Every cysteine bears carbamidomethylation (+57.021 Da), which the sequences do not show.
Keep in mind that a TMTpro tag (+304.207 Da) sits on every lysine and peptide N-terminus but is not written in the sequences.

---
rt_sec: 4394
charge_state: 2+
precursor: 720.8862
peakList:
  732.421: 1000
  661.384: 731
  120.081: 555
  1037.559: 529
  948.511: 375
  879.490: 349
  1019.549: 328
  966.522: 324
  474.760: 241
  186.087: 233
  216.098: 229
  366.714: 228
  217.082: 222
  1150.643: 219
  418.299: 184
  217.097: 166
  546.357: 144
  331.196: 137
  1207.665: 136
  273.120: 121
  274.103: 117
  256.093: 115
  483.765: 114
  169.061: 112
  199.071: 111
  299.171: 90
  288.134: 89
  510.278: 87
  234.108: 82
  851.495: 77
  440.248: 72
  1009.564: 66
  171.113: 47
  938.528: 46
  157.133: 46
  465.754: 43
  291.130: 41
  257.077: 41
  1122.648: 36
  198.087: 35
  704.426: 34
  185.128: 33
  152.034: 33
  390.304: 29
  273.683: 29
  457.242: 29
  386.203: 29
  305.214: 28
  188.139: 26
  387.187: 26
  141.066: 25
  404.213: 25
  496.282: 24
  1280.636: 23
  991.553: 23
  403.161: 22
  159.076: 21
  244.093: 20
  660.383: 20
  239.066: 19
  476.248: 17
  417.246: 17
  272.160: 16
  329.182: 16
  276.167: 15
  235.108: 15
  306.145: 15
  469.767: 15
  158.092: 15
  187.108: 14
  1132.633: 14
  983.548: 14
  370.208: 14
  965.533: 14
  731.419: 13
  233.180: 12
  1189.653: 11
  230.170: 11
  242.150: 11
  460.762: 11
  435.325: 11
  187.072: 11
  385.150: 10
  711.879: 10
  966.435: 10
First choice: LQDAFSALGQS
Confidence: 99%
Other contenders: none
Mods: only the fixed ones
Mass error: -0.2 ppm
Matched intensity: 80%
Backbone bonds with an ion: 9 of 10
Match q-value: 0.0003
Source protein: Dynamin-3 (Dnm3, Q8BZ98)
Cleavage: one end was not made by the enzyme
Annotated peaks:
* 120.081 = F immonium
* 141.066 = int. SA-18
* 157.133 = int. AL-28
* 158.092 = int. GQ-28
* 159.076 = int. SA
* 171.113 = int. LG
* 185.128 = int. AL
* 186.087 = int. GQ
* 187.072 = int. DA
* 216.098 = y2-18
* 217.082 = y2-17
* 217.097 = int. FS-18
* 234.108 = y2
* 235.108 = int. FS
* 242.150 = int. ALG
* 244.093 = int. QD
* 272.160 = int. SAL
* 273.120 = y3-18
* 274.103 = y3-17
* 288.134 = int. AFS-18
* 291.130 = y3
* 299.171 = int. LGQ
* 305.214 = intact tag
* 306.145 = int. AFS
* 329.182 = int. SALG
* 370.208 = int. ALGQ
* 386.203 = y4-18
* 387.187 = y4-17
* 390.304 = a1
* 404.213 = y4
* 418.299 = b1
* 457.242 = y5-18
* 546.357 = b2
* 661.384 = b3
* 704.426 = a4
* 711.879 = precursor-18^2
* 732.421 = b4
* 851.495 = a5
* 879.490 = b5
* 938.528 = a6
* 948.511 = b6-18
* 966.522 = b6
* 1009.564 = a7
* 1019.549 = b7-18
* 1037.559 = b7
* 1122.648 = a8
* 1132.633 = b8-18
* 1150.643 = b8
* 1189.653 = b9-18
* 1207.665 = b9

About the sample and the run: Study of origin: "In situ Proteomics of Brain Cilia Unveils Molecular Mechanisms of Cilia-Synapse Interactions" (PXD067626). The sample was taken from Mus musculus. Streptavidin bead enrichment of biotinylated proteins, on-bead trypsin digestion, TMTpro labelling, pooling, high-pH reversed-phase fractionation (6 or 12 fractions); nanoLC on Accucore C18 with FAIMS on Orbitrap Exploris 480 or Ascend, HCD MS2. Conditions of this sample: extract: streptavidin-enriched biotinylated proteins; fraction: fraction 7. Digestion was done with trypsin. Method used for fragmentation: HCD.